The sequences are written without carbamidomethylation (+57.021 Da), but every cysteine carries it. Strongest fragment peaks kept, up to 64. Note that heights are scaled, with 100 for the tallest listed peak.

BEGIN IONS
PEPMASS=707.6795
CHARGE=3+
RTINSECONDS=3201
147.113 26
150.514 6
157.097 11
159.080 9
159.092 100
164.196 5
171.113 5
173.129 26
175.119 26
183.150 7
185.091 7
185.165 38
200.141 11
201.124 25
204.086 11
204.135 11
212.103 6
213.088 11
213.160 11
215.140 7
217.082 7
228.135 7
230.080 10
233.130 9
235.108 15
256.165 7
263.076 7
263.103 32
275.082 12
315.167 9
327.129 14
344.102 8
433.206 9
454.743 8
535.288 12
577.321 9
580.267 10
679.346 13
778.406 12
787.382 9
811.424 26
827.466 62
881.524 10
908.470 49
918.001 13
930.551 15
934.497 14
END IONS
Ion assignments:
m/z 159.09: imm(W)
m/z 908.47: y8
m/z 185.17: a2
m/z 147.11: y1
m/z 811.42: y7
m/z 213.16: b2
m/z 577.32: y5
m/z 454.74: y8++
Assignment: LVSEYGYQSWPSFSTLEK
ID confidence: 0.90
Modifications: none | Theoretical neutral mass: 2120.0102 Da | Error: +3.0 ppm | Matched intensity: 35% | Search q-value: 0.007 | Neutral mass: 2120.017 Da

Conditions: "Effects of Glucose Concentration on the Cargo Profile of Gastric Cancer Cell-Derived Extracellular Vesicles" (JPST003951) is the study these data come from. The biological material was derived from Mus musculus. EVs isolated from conditioned media of GAN-KP cells; proteins analysed by LC-MS/MS on a Q Exactive and searched against SwissProt Mus musculus. Sample conditions: strain: GAN-KP gastric cancer cells; material: extracellular vesicles from conditioned medium. The peptides come from proteins digested with trypsin. What were the spectra measured on? Q Exactive.